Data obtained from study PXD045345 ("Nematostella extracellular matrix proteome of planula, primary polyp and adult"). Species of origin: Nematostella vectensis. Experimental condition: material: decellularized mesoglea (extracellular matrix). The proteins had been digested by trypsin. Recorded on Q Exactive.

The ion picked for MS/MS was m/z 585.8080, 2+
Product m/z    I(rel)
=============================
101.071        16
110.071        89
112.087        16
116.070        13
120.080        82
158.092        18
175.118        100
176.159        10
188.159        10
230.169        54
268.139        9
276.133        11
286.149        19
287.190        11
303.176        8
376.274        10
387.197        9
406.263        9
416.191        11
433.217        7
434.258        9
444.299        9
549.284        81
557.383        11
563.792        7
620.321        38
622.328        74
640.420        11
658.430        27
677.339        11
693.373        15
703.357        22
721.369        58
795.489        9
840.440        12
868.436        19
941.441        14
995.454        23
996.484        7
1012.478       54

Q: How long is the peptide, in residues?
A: Peptide length = 8 residues.

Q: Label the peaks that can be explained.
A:
y1 175.118
y2 303.176
y5 622.328
b1 287.190
b2 434.258
b3 549.284
b4 620.321
b5 721.369
b6 868.436
y1-17 158.092
y2-17 286.149
y3-17 433.217
b5-18 703.357
a2 406.263
a5 693.373
a6 840.440
int(FQ) 276.133
Imm-Q 101.071
Imm-R-17 112.087
Imm-F 120.080
intact tag 230.169

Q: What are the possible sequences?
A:
1. (tmt)-GFDATFQR: 99%

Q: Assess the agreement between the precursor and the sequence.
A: The theoretical m/z is 585.8089, which gives an error of -1.5 ppm.